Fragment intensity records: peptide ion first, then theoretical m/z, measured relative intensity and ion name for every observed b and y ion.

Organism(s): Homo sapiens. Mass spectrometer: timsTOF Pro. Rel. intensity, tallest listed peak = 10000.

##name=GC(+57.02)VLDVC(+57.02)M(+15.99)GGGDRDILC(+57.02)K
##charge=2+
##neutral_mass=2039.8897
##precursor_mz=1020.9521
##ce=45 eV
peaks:
307.143 / 5557 <y2+>, 317.128 / 4148 <b3+>, 420.228 / 5483 <y3+>,
545.239 / 5332 <b5+>, 644.307 / 10000 <b6+>, 1033.510 / 6372 <y9+>

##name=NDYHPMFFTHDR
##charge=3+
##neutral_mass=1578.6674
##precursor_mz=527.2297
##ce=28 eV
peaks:
393.140 / 3647 <b3+>, 427.205 / 3271 <y3+>, 525.745 / 2075 <y8++>,
528.253 / 3208 <y4+>, 594.274 / 2075 <y9++>, 627.252 / 6226 <b5+>,
675.321 / 9121 <y5+>, 822.389 / 10000 <y6+>, 953.430 / 5093 <y7+>,
1052.429 / 3899 <b8+>

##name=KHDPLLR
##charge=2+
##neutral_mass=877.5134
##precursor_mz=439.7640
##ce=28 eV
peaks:
381.188 / 6938 <b3+>, 478.241 / 3701 <b4+>, 498.340 / 10000 <y4+>,
591.325 / 2383 <b5+>, 613.367 / 4084 <y5+>, 750.426 / 3660 <y6+>

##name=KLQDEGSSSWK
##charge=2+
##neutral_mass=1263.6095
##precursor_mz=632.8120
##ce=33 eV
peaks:
370.245 / 10000 <b3+>, 485.272 / 8511 <b4+>, 780.352 / 5957 <y7+>,
932.432 / 7339 <b9+>, 1023.438 / 4575 <y9+>, 1136.522 / 8726 <y10+>

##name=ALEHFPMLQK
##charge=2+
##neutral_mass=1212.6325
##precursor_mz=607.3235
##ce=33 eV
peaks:
275.171 / 5557 <y2+>, 451.230 / 6294 <b4+>, 519.296 / 1991 <y4+>,
598.298 / 10000 <b5+>, 616.349 / 6528 <y5+>, 695.351 / 3518 <b6+>,
763.417 / 880 <y6+>, 826.392 / 4214 <b7+>, 900.476 / 2732 <y7+>,
939.476 / 2825 <b8+>, 1029.519 / 3425 <y8+>, 1067.534 / 1945 <b9+>

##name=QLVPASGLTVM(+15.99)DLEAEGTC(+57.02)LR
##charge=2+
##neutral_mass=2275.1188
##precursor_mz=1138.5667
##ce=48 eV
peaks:
341.218 / 10000 <b3+>, 448.234 / 3613 <y3+>, 549.281 / 3665 <y4+>,
606.303 / 2030 <y5+>, 735.345 / 4753 <y6+>, 766.446 / 2673 <b8+>,
806.383 / 3020 <y7+>, 1113.597 / 2476 <b11+>

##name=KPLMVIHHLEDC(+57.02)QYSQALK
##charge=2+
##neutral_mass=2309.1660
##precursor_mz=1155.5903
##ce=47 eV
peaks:
339.239 / 10000 <b3+>, 459.293 / 3110 <y4+>, 470.280 / 1000 <b4+>,
546.325 / 4556 <y5+>, 569.348 / 5776 <b5+>, 819.491 / 7446 <b7+>,
997.477 / 8779 <y8+>, 1069.634 / 5889 <b9+>, 1112.504 / 7998 <y9+>,
1198.677 / 2111 <b10+>, 1241.547 / 8335 <y10+>, 1491.690 / 7334 <y12+>

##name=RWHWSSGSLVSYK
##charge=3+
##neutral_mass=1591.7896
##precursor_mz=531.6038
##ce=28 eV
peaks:
333.667 / 10000 <b4++>, 397.208 / 5024 <y3+>, 480.247 / 2803 <b3+>,
492.725 / 5747 <b8++>, 496.277 / 3044 <y4+>, 549.267 / 5605 <b9++>,
666.326 / 5942 <b4+>, 696.393 / 4685 <y6+>, 753.414 / 3140 <y7+>,
840.390 / 4009 <b6+>, 840.446 / 3865 <y8+>, 927.478 / 3237 <y9+>,
1113.557 / 1643 <y10+>

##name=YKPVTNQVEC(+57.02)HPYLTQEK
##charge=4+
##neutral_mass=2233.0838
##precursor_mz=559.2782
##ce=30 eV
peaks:
276.155 / 10000 <y2+>, 292.166 / 8462 <b2+>, 404.214 / 7134 <y3+>,
416.222 / 1609 <b7++>, 505.262 / 1678 <y4+>, 508.264 / 7974 <y8++>,
589.334 / 4546 <b5+>, 618.346 / 7061 <y5+>, 652.801 / 5732 <y10++>,
702.335 / 7900 <y11++>, 703.377 / 5522 <b6+>, 727.348 / 6084 <b12++>,
766.364 / 4614 <y12++>, 823.386 / 4197 <y13++>, 873.909 / 629 <y14++>,
878.462 / 9302 <y7+>, 1015.521 / 3496 <y8+>

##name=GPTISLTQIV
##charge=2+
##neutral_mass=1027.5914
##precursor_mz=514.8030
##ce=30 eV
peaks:
256.129 / 10000 <b3+>, 456.245 / 8853 <b5+>, 569.329 / 7539 <b6+>,
670.377 / 8442 <b7+>, 798.436 / 2050 <b8+>, 911.520 / 7622 <b9+>

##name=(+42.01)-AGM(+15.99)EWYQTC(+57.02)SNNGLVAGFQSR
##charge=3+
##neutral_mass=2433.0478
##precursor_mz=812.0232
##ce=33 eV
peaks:
537.278 / 6489 <y4+>, 594.299 / 6841 <y5+>, 665.337 / 10000 <y6+>,
764.405 / 5088 <y7+>, 877.489 / 2866 <y8+>, 934.510 / 4329 <y9+>